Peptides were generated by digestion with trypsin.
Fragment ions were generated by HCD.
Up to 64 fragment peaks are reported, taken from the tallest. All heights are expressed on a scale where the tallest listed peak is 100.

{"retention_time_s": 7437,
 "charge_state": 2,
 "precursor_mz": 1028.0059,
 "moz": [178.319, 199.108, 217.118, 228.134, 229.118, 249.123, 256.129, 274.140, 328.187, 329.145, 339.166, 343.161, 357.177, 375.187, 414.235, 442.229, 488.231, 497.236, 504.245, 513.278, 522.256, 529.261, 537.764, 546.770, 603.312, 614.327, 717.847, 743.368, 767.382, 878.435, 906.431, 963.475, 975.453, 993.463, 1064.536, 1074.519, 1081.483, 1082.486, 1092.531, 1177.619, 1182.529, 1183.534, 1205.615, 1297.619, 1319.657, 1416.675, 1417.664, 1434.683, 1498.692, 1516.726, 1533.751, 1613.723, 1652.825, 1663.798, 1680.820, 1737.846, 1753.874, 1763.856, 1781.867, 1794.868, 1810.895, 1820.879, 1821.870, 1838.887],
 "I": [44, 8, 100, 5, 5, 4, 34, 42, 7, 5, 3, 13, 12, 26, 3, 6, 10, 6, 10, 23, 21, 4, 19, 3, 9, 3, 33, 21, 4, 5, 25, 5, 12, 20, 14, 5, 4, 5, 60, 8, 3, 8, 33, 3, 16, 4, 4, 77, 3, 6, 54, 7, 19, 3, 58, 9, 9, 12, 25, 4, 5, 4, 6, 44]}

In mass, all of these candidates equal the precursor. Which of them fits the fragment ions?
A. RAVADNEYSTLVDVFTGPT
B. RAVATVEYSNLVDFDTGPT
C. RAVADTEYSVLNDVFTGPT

C, RAVADTEYSVLNDVFTGPT. b and y ions matched: 13 for A, 6 for B and 23 for C.

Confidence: 0.99
Marked peaks: y(2) = 217.118, y(3) = 274.140, y(4) = 375.187, y(5) = 522.256, y(9) = 963.475, b(5) = 513.278, b(6) = 614.327, b(7) = 743.368, b(8) = 906.431, b(9) = 993.463, b(9)++ = 497.236, b(10) = 1092.531, b(10)++ = 546.770, b(11) = 1205.615, b(11)++ = 603.312, b(12) = 1319.657, b(13) = 1434.683, b(13)++ = 717.847, b(14) = 1533.751, b(14)++ = 767.382, b(15) = 1680.820, b(16) = 1781.867, b(17) = 1838.887, y(2)-H2O = 199.108, y(3)-H2O = 256.129, y(4)-H2O = 357.177, y(5)-H2O = 504.245, b(9)-H2O = 975.453, b(9)-H2O++ = 488.231, b(10)-H2O = 1074.519, b(10)-H2O++ = 537.764, b(13)-H2O = 1416.675, b(13)-NH3 = 1417.664, b(14)-NH3 = 1516.726, b(15)-NH3 = 1663.798, b(16)-H2O = 1763.856, b(17)-H2O = 1820.879, b(17)-NH3 = 1821.870, a(8) = 878.435, a(10) = 1064.536, a(11) = 1177.619, a(15) = 1652.825, a(16) = 1753.874, a(17) = 1810.895, int(LN) = 228.134, int(FT) = 249.123, int(NDV) = 329.145, int(LND) = 343.161, int(SVLN) = 414.235, int(VLND) = 442.229